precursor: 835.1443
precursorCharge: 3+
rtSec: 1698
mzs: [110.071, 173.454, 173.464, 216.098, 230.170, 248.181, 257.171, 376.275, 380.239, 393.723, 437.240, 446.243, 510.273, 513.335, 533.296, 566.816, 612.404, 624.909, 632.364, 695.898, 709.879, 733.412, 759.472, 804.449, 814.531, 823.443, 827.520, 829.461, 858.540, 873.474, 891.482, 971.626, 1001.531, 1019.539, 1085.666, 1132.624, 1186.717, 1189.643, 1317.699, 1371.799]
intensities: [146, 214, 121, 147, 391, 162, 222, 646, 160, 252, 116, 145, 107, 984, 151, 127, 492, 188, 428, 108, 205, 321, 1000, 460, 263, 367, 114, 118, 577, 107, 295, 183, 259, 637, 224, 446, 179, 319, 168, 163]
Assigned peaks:
759.47: y4
513.34: y2
376.28: y1
1019.54: b8
858.54: y5
612.40: y3
804.45: b6
1132.62: b9
632.36: b4
230.17: intact tag
733.41: b5
1189.64: b10
891.48: b7
1001.53: b8-H2O
1085.67: y7
257.17: y2²⁺
971.63: y6
1186.72: y8
1317.70: b11
1371.80: y10
380.24: y4²⁺
533.30: b3
216.10: internal SQ
110.07: imm H
829.46: parent-NH3³⁺
873.47: b7-H2O
Likeliest peptide: (+229.16)-TAMVTASQLGQTNLVFVHK(+229.16)
How sure: firm, 99%
Formula: C106[13C]8H189N27[15N]2O31S
Precursor error: +3.1 ppm
Matched intensity: 79%
Bond coverage: 16 of 18
Taxon: Homo sapiens
Observed mass: 2502.411 Da
Order not shown by the fragments: T1-M3

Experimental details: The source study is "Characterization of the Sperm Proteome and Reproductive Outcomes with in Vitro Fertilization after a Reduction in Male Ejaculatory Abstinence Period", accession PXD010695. The biological source of the sample is Homo sapiens. Conditions of this sample: material: sperm from semen; clinical group: normal. Proteins were digested with trypsin. Instrument used: Orbitrap Fusion. Fragmentation used: HCD.